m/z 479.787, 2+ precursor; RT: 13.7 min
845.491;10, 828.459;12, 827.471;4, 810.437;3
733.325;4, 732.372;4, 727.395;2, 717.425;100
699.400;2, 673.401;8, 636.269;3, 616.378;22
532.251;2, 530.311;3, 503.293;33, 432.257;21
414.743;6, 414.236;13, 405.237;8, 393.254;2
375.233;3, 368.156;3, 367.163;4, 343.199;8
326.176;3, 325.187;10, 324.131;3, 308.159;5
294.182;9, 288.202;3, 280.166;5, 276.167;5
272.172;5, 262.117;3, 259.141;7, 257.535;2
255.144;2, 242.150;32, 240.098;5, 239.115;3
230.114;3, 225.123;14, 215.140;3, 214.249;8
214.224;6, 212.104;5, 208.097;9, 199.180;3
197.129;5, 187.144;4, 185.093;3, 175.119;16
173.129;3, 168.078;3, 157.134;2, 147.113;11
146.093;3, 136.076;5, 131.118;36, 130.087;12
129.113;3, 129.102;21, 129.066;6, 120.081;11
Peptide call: IQTLAGVTR
Estimated confidence: very strong, 99%
PTMs: none | Share of listed intensity explained: 59% | Bond coverage: 8 of 8 | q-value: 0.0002 | Observed mass: 957.559 Da | Residues the ladder does not order: none
Fragment ions: {"int AG": 129.066, "immonium R": 129.113, "y1": 175.119, "int TL-28": 187.144, "int TL-18": 197.129, "int QT-18": 212.104, "int TL": 215.140, "b2-17": 225.123, "int QT": 230.114, "b2": 242.150, "y2-17": 259.141, "y2": 276.167, "b3-18": 325.187, "b3": 343.199, "y3": 375.233, "y8-18^2": 414.236, "y4": 432.257, "y5": 503.293, "y6": 616.378, "y7": 717.425, "y8-18": 827.471, "y8-17": 828.459, "y8": 845.491}

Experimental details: The proteins underwent trypsin digestion. Fragmentation: HCD; instrument: Q Exactive HF.